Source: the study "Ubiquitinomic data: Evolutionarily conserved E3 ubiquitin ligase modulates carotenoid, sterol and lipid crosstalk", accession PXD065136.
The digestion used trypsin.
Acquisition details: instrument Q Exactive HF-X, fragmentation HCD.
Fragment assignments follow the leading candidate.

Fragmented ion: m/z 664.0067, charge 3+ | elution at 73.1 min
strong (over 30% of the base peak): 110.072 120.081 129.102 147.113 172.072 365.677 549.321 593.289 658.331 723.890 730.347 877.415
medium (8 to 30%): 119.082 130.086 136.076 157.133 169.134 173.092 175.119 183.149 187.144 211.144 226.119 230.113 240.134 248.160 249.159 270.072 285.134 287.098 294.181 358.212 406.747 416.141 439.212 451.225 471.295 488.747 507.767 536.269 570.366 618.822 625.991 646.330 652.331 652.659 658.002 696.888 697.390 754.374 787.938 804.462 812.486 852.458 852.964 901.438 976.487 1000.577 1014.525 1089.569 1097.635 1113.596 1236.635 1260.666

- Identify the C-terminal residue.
  Residue: lysine (K).

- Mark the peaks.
  m/z 147.113: y1 +K
m/z 248.160: y2 +T
m/z 536.269: y6
m/z 593.289: y7 +G
m/z 730.347: y8 +H
m/z 365.677: y8(2+)
m/z 877.415: y9 +F
m/z 439.212: y9(2+)
m/z 976.487: y10 +V
m/z 488.747: y10(2+)
m/z 1089.569: y11 +L
m/z 1236.635: y12 +F
m/z 618.822: y12(2+)
m/z 723.890: y14(2+) +PL
m/z 787.938: y15(2+) +K
m/z 852.458: y16(2+) +E
m/z 625.991: y18(3+) +GD
m/z 172.072: b2 +NG
m/z 287.098: b3 +D
m/z 416.141: b4 +E
m/z 754.374: b7 +KPL
m/z 901.438: b8 +F
m/z 451.225: b8(2+)
m/z 1014.525: b9 +L
m/z 507.767: b9(2+)
m/z 1113.596: b10 +V
m/z 1260.666: b11 +F
m/z 129.102: y1-18
m/z 130.086: y1-17
m/z 270.072: b3-17
m/z 658.002: parent-18(3+)
m/z 658.331: parent-17(3+)
m/z 183.149: int(PL-28)
m/z 211.144: int(PL)
m/z 285.134: int(FH)
m/z 358.212: int(PLF)
m/z 471.295: int(PLFL)
m/z 570.366: int(PLFLV)
m/z 110.072: imm(H)
m/z 120.081: imm(F)
m/z 852.964: y16(2+)+i

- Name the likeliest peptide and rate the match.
  NGDEKPLFLVFHGGSGSTK
Assignment confidence: almost certain, 99%